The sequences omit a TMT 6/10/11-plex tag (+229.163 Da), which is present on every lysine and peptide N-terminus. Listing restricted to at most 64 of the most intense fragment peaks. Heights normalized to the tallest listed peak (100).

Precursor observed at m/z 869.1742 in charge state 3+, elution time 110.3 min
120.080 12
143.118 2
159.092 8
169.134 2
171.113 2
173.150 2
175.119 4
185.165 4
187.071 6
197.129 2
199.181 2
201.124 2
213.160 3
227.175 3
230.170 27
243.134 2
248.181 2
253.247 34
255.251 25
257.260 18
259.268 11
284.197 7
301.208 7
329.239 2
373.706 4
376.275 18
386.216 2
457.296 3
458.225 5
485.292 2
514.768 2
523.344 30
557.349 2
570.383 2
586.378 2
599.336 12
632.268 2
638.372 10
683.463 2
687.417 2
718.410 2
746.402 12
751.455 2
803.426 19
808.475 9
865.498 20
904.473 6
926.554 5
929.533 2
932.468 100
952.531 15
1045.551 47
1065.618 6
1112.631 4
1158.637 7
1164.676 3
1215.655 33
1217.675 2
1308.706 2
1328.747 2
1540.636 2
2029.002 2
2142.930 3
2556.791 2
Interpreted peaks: 376.28: y1 +K, 523.34: y2 +F, 638.37: y3 +D, 751.46: y4 +L, 808.48: y5 +G, 865.50: y6 +G, 952.53: y7 +S, 1065.62: y8 +L, 1164.68: y9 +V, 301.21: b1 +A, 485.29: b3 +PS, 599.34: b4 +N, 746.40: b5 +F, 803.43: b6 +G, 932.47: b7 +E, 1045.55: b8 +I, 1158.64: b9 +I, 1215.66: b10 +G, 1328.75: b11 +I, 687.42: y11-NH3^2+, 457.30: a3, 718.41: a5, 904.47: a7, 143.12: int. IG-CO, 171.11: int. IG, 185.17: int. LV-CO, 187.07: int. GE, 199.18: int. II-CO, 201.12: int. LS, 213.16: int. LV, 227.18: int. II, 243.13: int. EI, 284.20: int. IIG, 632.27: int. PSNFGE, 120.08: imm. F, 230.17: whole tag
Assignment: APSNFGEIIGILVLSGGLDFK
ID confidence: 99%
Elemental formula: C116[13C]8H199N25[15N]2O33
Monoisotopic mass: 2604.4933 Da
Error: +2.9 ppm
Bond coverage: 19 of 20
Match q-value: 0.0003
Protein match: Eukaryotic translation initiation factor isoform 4G-1 (KIW84_040287, A0A9D4X4U4)
Protein positions: 702-722
Organism: Pisum sativum

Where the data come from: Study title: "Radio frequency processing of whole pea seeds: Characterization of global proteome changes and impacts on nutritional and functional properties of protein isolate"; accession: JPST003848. Sample species: Lathyrus oleraceus subsp. oleraceus. The sample: material: seed protein isolate. Proteolysis: trypsin. Acquisition instrument: Q Exactive.